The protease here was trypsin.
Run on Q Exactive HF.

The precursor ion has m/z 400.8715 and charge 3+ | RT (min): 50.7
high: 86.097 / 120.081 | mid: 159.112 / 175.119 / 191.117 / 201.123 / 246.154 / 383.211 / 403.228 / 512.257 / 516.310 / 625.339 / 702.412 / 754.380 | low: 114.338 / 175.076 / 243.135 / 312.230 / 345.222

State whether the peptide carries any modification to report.
No reportable modification.

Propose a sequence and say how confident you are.
  FADLELEHAR (confidence 0.99)

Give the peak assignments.
86.10 imm(L/I)
120.08 imm(F)
175.12 y1
191.12 a2
243.14 internal-LE
246.15 y2
383.21 y3
512.26 y4
625.34 y5
754.38 y6